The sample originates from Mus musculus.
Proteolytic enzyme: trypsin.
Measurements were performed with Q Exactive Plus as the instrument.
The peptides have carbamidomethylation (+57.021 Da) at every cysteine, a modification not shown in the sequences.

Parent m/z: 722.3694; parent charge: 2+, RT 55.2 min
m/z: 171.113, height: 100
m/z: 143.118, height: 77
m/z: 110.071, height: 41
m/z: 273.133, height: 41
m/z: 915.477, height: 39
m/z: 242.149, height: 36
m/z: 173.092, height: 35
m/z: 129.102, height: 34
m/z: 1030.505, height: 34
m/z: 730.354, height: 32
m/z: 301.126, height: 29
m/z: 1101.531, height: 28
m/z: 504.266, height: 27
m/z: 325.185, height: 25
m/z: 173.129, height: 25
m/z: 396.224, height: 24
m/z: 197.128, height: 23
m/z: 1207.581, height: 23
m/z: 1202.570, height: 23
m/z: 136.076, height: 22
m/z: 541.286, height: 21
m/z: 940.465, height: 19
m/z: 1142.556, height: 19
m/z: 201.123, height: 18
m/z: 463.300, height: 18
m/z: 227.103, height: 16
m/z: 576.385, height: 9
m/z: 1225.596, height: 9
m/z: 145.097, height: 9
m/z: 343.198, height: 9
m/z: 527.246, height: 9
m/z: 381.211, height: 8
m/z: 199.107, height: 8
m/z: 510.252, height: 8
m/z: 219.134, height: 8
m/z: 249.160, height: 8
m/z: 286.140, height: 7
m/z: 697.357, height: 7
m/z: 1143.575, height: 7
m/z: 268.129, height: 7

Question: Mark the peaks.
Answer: 143.118 a2 | 145.097 internal-AT-CO | 171.113 b2 | 173.092 internal-AT | 199.107 internal-PT | 201.123 y2-H2O | 219.134 y2 | 227.103 internal-PE | 242.149 b3 | 268.129 internal-PTS-H2O | 286.140 internal-PTS | 325.185 b4-H2O | 343.198 b4 | 396.224 b5-H2O | 504.266 y5 | 697.357 b8-NH3 | 730.354 y7 | 915.477 y9 | 940.465 b10 | 1030.505 y10 | 1101.531 y11 | 1202.570 y12 | 1207.581 b13-H2O | 1225.596 b13

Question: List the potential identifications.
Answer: GLATAN(+0.98)GKPEPTSIS (very high)

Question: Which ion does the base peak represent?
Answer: m/z: 171.113 | Ion: b2 | Description: the first 2 residues (GL), charge 1+

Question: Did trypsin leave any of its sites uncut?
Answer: Zero.

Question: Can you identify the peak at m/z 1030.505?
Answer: The signal at m/z 1030.505 corresponds to y10, namely the last 10 residues (NGKPEPTSIS), charge 1+.

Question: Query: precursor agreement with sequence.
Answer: The calculated value is m/z 722.3699, and the resulting error is -0.7 ppm.